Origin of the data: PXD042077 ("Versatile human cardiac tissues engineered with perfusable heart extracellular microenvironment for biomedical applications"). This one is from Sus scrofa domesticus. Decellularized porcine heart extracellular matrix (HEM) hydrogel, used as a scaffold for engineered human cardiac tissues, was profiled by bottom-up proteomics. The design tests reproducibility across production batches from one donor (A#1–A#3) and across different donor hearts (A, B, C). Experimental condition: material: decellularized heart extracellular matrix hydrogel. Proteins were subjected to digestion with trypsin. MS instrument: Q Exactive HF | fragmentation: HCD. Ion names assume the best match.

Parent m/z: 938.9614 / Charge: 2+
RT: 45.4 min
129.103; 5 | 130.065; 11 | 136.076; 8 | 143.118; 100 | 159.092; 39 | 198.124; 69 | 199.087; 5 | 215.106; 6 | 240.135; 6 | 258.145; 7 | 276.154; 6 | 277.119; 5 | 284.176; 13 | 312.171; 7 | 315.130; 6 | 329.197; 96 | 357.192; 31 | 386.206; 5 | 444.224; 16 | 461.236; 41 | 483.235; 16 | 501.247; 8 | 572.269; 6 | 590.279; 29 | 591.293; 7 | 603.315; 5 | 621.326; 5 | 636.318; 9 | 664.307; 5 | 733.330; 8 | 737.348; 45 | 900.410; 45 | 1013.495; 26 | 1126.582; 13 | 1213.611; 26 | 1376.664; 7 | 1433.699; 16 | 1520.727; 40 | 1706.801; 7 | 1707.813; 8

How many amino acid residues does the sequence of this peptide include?
It contains 15 residues.

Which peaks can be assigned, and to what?
ion	m/z
y(2)+ +EK	276.154
y(4)+ +GQ	461.236
y(5)+ +E	590.279
y(6)+ +F	737.348
y(7)+ +Y	900.410
y(8)+ +L	1013.495
y(9)+ +L	1126.582
y(10)+ +S	1213.611
y(11)+ +Y	1376.664
y(12)+ +G	1433.699
y(13)+ +S	1520.727
y(14)+ +W	1706.801
b(2)+ +(+57.02)-LW	357.192
b(3)+ +S	444.224
b(4)+ +G	501.247
b(5)+ +Y	664.307
y(1)-H2O+	129.103
y(2)-H2O+	258.145
y(3)-H2O+	386.206
y(5)-H2O+	572.269
b(4)-H2O+	483.235
b(6)-H2O+	733.330
a(1)+	143.118
a(2)+	329.197
a(5)+	636.318
int(FE)	277.119
int(EGQ)	315.130
Imm-Y	136.076
Imm-W	159.092
y(14)+ iso1	1707.813

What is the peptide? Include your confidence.
(+57.02)-LWSGYSLLYFEGQEK, probability 0.85

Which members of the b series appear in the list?
b2, b3, b4 and b5.